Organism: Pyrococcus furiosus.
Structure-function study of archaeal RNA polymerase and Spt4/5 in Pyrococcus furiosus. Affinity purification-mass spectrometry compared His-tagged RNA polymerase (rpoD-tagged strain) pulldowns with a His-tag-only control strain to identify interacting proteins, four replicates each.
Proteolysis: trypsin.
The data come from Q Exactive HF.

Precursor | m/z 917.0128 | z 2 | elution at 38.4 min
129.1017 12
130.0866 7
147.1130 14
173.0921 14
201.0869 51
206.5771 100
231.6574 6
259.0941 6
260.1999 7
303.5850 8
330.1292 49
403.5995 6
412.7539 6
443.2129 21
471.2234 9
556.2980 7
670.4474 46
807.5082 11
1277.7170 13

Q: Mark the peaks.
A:
y1 +K: 147.1130
y2 +I: 260.1999
y6: 670.4474
y7 +H: 807.5082
y11: 1277.7170
b2 +AE: 201.0869
b3 +E: 330.1292
b4 +L: 443.2129
b5 +L: 556.2980
y1-H2O: 129.1017
y1-NH3: 130.0866
a2: 173.0921
internal-EE: 259.0941

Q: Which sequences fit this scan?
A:
  AEELLDQNIHPSIIIK (99%)

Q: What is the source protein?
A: Thermosome subunit (PFDSM3638_09940, A0A5C0XS07), residues 111 to 126.